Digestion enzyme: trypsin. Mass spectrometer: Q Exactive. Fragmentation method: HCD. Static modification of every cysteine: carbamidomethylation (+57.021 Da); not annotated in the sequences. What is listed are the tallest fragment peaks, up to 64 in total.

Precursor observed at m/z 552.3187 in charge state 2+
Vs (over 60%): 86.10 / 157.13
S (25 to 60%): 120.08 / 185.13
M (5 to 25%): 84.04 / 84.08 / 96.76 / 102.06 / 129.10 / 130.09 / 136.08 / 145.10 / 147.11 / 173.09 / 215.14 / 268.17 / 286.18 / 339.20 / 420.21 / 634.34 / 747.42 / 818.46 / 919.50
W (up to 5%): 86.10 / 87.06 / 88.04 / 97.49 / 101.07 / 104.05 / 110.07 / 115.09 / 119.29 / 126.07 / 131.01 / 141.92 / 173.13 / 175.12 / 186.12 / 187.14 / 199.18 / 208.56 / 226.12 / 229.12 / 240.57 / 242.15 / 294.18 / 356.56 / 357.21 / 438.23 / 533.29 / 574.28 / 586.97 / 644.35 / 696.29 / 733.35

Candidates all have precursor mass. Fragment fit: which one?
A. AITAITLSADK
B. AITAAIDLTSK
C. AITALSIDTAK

Answer: A
Count of matched b and y ions: 10 for A, 7 for B and 8 for C.

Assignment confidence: 0.99
Annotation: imm K-NH3 84.08, imm L/I 86.10, imm D 88.04, y1-H2O 129.10, y1-NH3 130.09, internal TA-CO 145.10, y1 147.11, a2 157.13, internal TA 173.09, b2 185.13, internal IT-CO 187.14, internal IT 215.14, b3-H2O 268.17, b3 286.18, b4-H2O 339.20, b4 357.21, y4 420.21, y5 533.29, y6 634.34, y7 747.42, y8 818.46, y9 919.50